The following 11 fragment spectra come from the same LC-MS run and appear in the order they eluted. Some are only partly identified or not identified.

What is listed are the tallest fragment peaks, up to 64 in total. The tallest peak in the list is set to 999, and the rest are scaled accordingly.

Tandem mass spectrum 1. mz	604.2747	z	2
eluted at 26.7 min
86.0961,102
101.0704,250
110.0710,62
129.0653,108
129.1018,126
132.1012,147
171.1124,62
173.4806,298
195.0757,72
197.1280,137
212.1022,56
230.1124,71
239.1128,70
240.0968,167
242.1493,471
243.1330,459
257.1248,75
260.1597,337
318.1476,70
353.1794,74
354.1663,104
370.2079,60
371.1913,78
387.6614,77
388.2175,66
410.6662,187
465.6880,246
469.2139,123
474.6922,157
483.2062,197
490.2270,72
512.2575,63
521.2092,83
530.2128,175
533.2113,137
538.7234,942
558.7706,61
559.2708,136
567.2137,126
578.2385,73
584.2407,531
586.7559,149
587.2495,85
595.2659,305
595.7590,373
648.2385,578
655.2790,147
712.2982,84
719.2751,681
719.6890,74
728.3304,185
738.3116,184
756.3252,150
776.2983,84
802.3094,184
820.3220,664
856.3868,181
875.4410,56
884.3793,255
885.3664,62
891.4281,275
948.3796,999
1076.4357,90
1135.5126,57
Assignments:
86.10,immonium L/I
101.07,immonium Q
132.10,y1
212.10,int. TQ-H2O
230.11,int. TQ
242.15,y2-H2O
243.13,y2-NH3
257.12,int. QQ
260.16,y2
370.21,y3-H2O
371.19,y3-NH3
388.22,y3
410.67,b7^2+
465.69,b8-H2O^2+
469.21,b4-CH4SO
474.69,b8^2+
530.21,b9-NH3^2+
533.21,b4
538.72,b9^2+
584.24,b5-CH4SO
595.27,prec-H2O^2+
595.76,prec-NH3^2+
648.24,b5
655.28,b6-CH4SO
719.28,b6
756.33,b7-CH4SO
802.31,b7-H2O
820.32,b7
884.38,b8-CH4SO
948.38,b8
1076.44,b9
Best hit: RM[+15.9949]NDDATQQL (prob. 95%)
Calculated monoisotopic mass: 1206.5299 Da | Organism: Homo sapiens

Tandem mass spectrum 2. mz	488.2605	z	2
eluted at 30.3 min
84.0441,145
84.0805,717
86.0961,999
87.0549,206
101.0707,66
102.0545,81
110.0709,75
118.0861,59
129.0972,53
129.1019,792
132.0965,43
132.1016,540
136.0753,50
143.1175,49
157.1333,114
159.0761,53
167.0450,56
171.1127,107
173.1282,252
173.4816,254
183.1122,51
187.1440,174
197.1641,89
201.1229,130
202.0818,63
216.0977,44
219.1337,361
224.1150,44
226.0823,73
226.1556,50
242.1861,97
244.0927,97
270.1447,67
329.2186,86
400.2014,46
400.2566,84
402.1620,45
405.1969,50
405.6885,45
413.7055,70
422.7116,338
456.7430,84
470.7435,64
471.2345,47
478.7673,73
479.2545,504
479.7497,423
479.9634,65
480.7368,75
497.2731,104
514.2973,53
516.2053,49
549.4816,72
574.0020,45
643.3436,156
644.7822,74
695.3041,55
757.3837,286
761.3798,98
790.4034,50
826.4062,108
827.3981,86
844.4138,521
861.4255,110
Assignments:
84.04,immonium E-H2O
84.08,immonium K-NH3
86.10,immonium L/I
87.05,immonium N
102.05,immonium E
132.10,y1
159.08,int. SA
201.12,y2-H2O
202.08,int. NS
216.10,int. NE-CO
219.13,y2
226.08,int. NE-H2O
242.19,b2
244.09,int. NE
329.22,b3
400.26,b4
402.16,int. SANE
413.71,b8-H2O^2+
422.71,b8^2+
479.25,prec-H2O^2+
479.75,prec-NH3^2+
497.27,b5-NH3
514.30,b5
643.34,b6
757.38,b7
826.41,b8-H2O
844.41,b8
Best hit: KISANENSL (prob. 98%)
Calculated monoisotopic mass: 974.5033 Da | Organism: Homo sapiens

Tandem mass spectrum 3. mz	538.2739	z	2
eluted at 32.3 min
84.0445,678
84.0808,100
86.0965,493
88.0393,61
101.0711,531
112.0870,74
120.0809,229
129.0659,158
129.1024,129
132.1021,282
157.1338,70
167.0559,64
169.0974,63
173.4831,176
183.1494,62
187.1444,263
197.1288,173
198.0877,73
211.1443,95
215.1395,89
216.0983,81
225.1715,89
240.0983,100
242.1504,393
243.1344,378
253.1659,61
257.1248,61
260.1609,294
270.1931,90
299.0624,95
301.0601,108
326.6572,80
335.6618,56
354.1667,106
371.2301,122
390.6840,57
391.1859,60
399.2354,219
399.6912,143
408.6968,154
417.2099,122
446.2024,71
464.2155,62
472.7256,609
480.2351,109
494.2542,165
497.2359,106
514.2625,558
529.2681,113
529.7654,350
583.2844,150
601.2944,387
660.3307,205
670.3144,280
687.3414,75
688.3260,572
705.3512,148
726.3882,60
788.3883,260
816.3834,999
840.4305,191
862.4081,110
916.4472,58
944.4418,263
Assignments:
84.04,immonium E-H2O
86.10,immonium L/I
88.04,immonium D
101.07,immonium Q
112.09,immonium R-NH3
132.10,y1
198.09,int. SQ-H2O
216.10,int. SQ
242.15,y2-H2O
243.13,y2-NH3
253.17,b2-NH3
257.12,int. QQ
260.16,y2
270.19,b2
335.66,b6-H2O^2+
399.24,b3
399.69,b7-H2O^2+
408.70,b7^2+
464.22,b8-NH3^2+
472.73,b8^2+
497.24,b4-NH3
514.26,b4
529.27,prec-H2O^2+
529.77,prec-NH3^2+
583.28,b5-H2O
601.29,b5
660.33,a6
670.31,b6-H2O
688.33,b6
788.39,a7
816.38,b7
916.45,a8
944.44,b8
Best hit: RLEDSSQQL (prob. 98%)
Calculated monoisotopic mass: 1074.5306 Da | Organism: Homo sapiens

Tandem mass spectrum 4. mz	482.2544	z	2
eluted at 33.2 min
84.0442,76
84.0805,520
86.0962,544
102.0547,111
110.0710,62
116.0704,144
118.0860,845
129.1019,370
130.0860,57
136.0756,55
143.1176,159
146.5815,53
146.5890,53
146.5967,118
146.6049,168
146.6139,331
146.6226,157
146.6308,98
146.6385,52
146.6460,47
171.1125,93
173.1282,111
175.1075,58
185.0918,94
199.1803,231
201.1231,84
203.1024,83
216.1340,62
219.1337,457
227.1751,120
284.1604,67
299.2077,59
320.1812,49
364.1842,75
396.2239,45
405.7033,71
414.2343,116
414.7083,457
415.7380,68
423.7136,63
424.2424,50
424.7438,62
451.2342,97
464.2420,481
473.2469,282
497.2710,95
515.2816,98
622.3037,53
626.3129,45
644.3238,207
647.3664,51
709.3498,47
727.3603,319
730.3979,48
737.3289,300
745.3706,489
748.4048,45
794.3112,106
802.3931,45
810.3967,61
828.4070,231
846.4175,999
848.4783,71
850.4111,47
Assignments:
84.04,immonium E-H2O
84.08,immonium K-NH3
86.10,immonium L/I
102.05,immonium E
118.09,y1
143.12,int. GL-CO
171.11,int. GL
175.11,int. TT-CO
185.09,int. TT-H2O
201.12,y2-H2O
203.10,int. TT
219.13,y2
299.21,b3
320.18,y3
364.18,b7-H2O^2+
396.22,b4-H2O
414.23,b4
414.71,b8-H2O^2+
423.71,b8^2+
473.25,prec-H2O^2+
497.27,b5-H2O
515.28,b5
626.31,b6-H2O
644.32,b6
727.36,b7-H2O
745.37,b7
828.41,b8-H2O
846.42,b8
Best hit: KGLDTETTV (prob. 95%)
Calculated monoisotopic mass: 962.4920 Da | Organism: Homo sapiens

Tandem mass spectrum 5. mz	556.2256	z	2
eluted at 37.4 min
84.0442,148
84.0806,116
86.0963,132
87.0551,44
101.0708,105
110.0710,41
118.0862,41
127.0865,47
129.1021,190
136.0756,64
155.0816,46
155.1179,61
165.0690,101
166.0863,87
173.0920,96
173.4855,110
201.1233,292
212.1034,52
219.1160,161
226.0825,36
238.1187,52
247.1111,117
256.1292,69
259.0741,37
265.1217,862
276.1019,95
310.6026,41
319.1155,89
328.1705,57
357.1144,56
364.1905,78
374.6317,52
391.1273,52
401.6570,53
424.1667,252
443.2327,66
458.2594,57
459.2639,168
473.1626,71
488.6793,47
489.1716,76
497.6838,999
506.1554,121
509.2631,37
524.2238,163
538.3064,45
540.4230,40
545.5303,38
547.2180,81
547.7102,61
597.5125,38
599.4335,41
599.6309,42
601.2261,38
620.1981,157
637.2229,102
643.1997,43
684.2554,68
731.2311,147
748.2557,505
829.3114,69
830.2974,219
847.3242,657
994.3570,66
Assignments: no assignments
Best hit: unidentified

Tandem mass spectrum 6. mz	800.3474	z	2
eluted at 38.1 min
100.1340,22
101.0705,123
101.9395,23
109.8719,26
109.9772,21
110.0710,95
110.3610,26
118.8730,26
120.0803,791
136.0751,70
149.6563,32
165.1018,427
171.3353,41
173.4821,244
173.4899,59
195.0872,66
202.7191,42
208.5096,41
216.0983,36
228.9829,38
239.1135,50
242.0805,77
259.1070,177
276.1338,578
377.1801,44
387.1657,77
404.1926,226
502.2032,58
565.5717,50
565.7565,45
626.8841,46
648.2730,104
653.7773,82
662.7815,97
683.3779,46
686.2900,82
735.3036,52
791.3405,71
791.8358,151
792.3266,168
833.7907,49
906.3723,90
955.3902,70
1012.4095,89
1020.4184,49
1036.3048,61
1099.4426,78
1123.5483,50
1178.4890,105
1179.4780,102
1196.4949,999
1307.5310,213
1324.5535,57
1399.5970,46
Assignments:
101.07,immonium Q
110.07,immonium H
120.08,immonium F
136.08,immonium Y
195.09,int. HG
216.10,int. NT
259.11,b2-NH3
276.13,b2
387.17,b3-NH3
404.19,b3
648.27,y6
653.78,y13-H2O^2+
662.78,y13^2+
735.30,y7
791.34,prec-H2O^2+
791.84,prec-NH3^2+
792.33,y8
955.39,y9
1012.41,y10
1099.44,y11
1178.49,y12-H2O
1179.48,y12-NH3
1196.49,y12
1307.53,y13-NH3
1324.55,y13
Best hit: FQQPSGYGSHGYNTG (prob. 99%)
Calculated monoisotopic mass: 1598.6750 Da | Organism: Homo sapiens

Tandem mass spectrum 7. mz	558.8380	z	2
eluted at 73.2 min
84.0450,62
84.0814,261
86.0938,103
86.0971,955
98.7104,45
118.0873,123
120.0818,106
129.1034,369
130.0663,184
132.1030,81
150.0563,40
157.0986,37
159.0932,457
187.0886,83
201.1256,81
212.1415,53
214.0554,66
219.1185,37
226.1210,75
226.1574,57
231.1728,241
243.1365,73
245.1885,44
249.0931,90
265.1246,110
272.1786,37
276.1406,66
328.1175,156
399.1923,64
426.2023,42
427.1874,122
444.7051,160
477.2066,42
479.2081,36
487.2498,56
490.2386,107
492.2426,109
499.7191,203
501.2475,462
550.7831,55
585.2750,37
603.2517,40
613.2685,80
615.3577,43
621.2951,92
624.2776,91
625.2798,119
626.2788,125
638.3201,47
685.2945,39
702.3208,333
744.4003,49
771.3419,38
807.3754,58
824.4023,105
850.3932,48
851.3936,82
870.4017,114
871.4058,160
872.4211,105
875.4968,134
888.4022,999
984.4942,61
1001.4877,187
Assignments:
84.05,immonium E-H2O
84.08,immonium K-NH3
86.10,immonium L/I
132.10,y1
245.19,y2
615.36,b5
744.40,b6
875.50,y7
Best hit: KLEMLEKIL (prob. 65%)

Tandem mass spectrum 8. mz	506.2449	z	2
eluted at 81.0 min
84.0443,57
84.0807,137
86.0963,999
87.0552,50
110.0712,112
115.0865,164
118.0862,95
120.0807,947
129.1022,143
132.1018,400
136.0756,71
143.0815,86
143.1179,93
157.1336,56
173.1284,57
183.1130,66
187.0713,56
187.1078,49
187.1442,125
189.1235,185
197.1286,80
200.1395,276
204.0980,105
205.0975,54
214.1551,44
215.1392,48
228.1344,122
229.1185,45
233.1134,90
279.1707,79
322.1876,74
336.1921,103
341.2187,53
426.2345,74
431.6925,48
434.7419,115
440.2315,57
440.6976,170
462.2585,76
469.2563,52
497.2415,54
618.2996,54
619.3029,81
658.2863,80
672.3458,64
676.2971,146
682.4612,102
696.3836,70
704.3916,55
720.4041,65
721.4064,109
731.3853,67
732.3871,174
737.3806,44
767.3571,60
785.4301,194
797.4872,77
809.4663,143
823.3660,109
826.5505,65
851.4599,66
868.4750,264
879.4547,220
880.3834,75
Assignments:
84.04,immonium E-H2O
84.08,immonium K-NH3
86.10,immonium L/I
120.08,immonium F
132.10,y1
183.11,b2-NH3
200.14,b2
205.10,int. GF
279.17,y2
336.19,y3
431.69,b8-H2O^2+
440.70,b8^2+
497.24,prec-H2O^2+
658.29,b6-H2O
676.30,b6
880.38,b8
Best hit: KAMTEDGFL (prob. 35%); else QLADTM[+15.9949]FGL (prob. 30%)
Apparently also in the isolation window: NLLAHFINA [z=2] - y2 204.10, b2 228.13, b3 341.22, y6 672.35, b6 696.38, y7 785.43, b7 809.47

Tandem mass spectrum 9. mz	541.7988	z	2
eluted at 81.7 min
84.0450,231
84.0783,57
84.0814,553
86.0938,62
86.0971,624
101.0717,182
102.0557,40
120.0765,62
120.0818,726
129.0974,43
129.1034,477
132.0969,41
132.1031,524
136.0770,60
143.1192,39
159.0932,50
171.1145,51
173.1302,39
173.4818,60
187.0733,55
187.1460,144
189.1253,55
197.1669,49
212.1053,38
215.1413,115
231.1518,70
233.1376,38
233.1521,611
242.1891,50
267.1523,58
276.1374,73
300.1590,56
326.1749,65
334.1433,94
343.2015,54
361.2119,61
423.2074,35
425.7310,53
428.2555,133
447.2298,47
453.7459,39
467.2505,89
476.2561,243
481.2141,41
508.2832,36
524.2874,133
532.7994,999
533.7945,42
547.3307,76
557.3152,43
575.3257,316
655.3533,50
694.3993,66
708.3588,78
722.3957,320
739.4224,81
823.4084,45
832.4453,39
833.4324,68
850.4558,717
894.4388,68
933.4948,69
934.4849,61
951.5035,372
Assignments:
84.05,immonium Q-NH3
86.10,immonium L/I
101.07,immonium Q
120.08,immonium F
132.10,y1
215.14,y2-H2O
233.15,y2
276.14,b2
343.20,y3-H2O
361.21,y3
428.26,int. QVSL
476.26,int. SLFQ
508.28,y4
532.80,prec-H2O^2+
547.33,a5
557.32,b5-H2O
575.33,b5
694.40,a6
722.40,b6
832.45,b7-H2O
833.43,b7-NH3
850.46,b7
933.49,b8-H2O
934.48,b8-NH3
951.50,b8
Best hit: FQVSLFQTL (prob. 95%)
Calculated monoisotopic mass: 1081.5808 Da | Organism: Homo sapiens

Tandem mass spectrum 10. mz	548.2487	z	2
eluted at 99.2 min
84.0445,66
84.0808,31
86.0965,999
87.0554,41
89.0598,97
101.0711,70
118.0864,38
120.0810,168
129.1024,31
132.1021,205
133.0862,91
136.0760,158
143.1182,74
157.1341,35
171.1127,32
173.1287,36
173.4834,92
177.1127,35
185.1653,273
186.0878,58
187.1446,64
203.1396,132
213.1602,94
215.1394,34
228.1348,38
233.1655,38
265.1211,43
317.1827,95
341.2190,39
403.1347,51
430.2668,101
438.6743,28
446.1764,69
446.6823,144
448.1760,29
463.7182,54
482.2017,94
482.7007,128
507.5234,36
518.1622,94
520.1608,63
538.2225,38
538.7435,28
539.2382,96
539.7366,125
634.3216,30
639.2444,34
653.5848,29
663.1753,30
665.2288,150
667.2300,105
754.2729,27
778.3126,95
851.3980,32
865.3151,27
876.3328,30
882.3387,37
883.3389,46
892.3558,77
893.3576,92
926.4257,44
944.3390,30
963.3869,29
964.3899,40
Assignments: no assignments
Best hit: unidentified

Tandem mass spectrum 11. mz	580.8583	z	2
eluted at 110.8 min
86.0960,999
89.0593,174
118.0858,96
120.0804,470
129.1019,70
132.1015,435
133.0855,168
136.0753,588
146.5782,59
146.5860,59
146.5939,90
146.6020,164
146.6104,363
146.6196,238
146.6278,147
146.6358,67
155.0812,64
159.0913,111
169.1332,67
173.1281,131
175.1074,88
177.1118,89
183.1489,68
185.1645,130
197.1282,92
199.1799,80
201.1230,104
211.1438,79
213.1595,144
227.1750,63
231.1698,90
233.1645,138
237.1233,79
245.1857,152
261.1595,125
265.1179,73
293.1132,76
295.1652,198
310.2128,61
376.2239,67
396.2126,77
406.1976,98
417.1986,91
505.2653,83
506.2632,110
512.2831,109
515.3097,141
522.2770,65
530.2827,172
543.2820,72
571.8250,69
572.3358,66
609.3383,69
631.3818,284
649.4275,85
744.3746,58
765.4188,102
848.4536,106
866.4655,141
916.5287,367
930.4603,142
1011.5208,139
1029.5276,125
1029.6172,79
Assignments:
86.10,immonium L/I
120.08,immonium F
132.10,y1
227.18,y2-H2O
233.16,a2
245.19,y2
261.16,b2
512.28,b5
609.34,b6
649.43,y6
916.53,b9
1029.62,b10
Best hit: FLGPPPPPLLL (prob. 90%)
Calculated monoisotopic mass: 1159.7005 Da

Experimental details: Species sampled: Homo sapiens. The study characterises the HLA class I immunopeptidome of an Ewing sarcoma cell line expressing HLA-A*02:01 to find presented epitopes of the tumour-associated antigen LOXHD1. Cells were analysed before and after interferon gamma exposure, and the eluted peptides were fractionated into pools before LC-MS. The sample: run type: fraction series; strain: SK-N-MC expressing HLA-A*02:01; material: cells; health: Ewing sarcoma; treatment: interferon gamma; dose: 100 IU/mL; time: 24 h; extract: HLA class I peptides (bb7.2 immunoprecipitation); fraction: 1. Protease: none. Instrument and fragmentation method: Orbitrap Fusion, HCD.